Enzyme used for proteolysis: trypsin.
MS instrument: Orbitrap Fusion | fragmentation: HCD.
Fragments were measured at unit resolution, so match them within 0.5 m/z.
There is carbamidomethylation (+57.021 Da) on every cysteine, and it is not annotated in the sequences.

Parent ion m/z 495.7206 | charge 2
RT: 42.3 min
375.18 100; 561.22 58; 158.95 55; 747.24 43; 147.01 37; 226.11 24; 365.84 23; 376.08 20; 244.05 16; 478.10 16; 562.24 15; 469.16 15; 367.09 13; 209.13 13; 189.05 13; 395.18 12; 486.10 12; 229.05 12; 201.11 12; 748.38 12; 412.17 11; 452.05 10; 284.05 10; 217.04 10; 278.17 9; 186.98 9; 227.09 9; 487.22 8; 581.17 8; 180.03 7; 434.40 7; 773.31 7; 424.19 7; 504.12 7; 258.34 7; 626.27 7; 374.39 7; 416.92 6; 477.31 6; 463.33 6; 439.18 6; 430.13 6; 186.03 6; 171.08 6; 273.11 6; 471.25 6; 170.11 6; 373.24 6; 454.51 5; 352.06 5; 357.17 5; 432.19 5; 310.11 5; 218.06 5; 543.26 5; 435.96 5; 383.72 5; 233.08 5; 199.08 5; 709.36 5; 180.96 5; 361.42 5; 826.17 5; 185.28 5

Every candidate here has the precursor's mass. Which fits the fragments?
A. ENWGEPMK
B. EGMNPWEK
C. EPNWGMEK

Candidate A: ENWGEPMK. b and y ions matched in the spectrum: 10 for A, 3 for B and 3 for C.

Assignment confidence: 99%
Assigned peaks: 375.18 y3 | 561.22 y5 | 158.95 imm. W | 747.24 y6 | 147.01 y1 | 226.11 b2-18 | 376.08 y3+i | 244.05 b2 | 562.24 y5+i | 469.16 b4-18 | 748.38 y6+i | 412.17 b3-18 | 278.17 y2 | 504.12 y4 | 430.13 b3 | 357.17 y3-18 | 543.26 y5-18